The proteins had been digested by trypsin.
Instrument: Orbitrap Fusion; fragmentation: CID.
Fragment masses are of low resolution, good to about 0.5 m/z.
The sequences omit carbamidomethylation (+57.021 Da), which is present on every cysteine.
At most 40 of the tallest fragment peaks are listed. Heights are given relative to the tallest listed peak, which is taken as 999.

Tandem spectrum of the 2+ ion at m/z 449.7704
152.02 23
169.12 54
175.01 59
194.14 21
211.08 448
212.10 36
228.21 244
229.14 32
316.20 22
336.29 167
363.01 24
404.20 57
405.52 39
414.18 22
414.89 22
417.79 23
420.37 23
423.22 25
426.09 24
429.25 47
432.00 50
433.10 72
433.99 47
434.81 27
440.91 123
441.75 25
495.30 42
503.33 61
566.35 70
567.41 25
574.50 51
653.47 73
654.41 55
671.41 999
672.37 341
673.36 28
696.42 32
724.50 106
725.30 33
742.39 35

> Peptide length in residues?
9 residues in total.

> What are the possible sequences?
- ARPAVASAR [secure]

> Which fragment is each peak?
y4 = 404.20, y5 = 503.33, y6 = 574.50, y7 = 671.41, y7++ = 336.29, b2 = 228.21, b5 = 495.30, b6 = 566.35, b8 = 724.50, y3-NH3 = 316.20, b2-NH3 = 211.08, a8 = 696.42, parent-H2O++ = 440.91, b6 13C = 567.41, y7 13C = 672.37, b8 13C = 725.30

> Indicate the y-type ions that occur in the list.
y4, y5, y6 and y7.